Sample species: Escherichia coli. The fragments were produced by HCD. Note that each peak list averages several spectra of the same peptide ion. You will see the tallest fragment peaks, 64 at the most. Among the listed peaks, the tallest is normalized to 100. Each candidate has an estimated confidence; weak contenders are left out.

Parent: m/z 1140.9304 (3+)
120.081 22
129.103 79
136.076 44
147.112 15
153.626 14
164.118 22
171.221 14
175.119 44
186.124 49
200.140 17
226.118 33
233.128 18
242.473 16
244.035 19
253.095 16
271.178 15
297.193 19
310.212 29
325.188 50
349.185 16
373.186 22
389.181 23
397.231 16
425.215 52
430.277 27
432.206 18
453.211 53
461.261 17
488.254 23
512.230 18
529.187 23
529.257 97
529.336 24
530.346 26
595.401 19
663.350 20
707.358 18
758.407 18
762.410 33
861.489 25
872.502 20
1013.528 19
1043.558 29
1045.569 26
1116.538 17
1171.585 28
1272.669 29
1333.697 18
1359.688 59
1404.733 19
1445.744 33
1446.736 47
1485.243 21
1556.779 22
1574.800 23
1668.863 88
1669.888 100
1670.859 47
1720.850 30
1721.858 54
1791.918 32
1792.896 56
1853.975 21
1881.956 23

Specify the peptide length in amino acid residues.
Residue count: 32.

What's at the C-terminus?
That is arginine (R).

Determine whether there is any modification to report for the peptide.
Yes, carbamidomethylation on C11 and carbamidomethylation on C31.

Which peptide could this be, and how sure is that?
{"VTDHPLVVALC[Carbamidomethyl]QAYGKPLVSTSANLSGLPPC[Carbamidomethyl]R": "99%"}

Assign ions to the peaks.
136.076 = Imm-Y; 175.119 = y1; 310.212 = int(PLV); 349.185 = int(YGK); 425.215 = a4; 432.206 = y3; 453.211 = b4; 512.230 = y4-17; 529.257 = y4; 663.350 = b6; 762.410 = b7; 861.489 = b8; 1013.528 = y9; 1045.569 = b10; 1171.585 = y11; 1272.669 = y12; 1333.697 = b12; 1359.688 = y13; 1404.733 = b13; 1446.736 = b28^2; 1668.863 = y16; 1669.888 = y16 13C; 1853.975 = y18

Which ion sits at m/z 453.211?
The peak at m/z 453.211 is the ion b4, which here means the first 4 residues (VTDH), charge 1+.

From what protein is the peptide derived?
Threonylcarbamoyl-AMP synthase (tsaC, P45748), residues 118 to 149.